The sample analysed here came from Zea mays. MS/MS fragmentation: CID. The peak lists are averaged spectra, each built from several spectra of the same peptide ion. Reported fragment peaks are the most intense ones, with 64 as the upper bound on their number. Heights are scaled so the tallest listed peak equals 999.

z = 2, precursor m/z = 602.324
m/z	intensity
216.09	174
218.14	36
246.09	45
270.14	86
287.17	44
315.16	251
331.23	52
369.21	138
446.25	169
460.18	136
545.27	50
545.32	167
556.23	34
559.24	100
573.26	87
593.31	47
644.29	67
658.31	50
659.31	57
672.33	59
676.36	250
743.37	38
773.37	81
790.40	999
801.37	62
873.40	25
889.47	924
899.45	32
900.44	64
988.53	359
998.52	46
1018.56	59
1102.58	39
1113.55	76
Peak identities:
218.14: y(2)+ +AK
331.23: y(3)+ +I
446.25: y(4)+ +D
545.32: y(5)+ +V
676.36: y(6)+ +M
790.40: y(7)+ +N
889.47: y(8)+ +V
988.53: y(9)+ +V
1102.58: y(10)+ +N
216.09: b(2)+ +TN
315.16: b(3)+ +V
659.31: b(6)+ +VNM
873.40: b(8)+ +VD
773.37: y(7)-NH3+
287.17: a(3)+
593.31: parent-H2O++
246.09: internal NM
460.18: internal NMVD
Best match: TNVVNMVDIAK
How sure: near certain
PTMs: none; Monoisotopic mass: 1202.6329 Da; Bond coverage: 9 of 10; Organism: Zea mays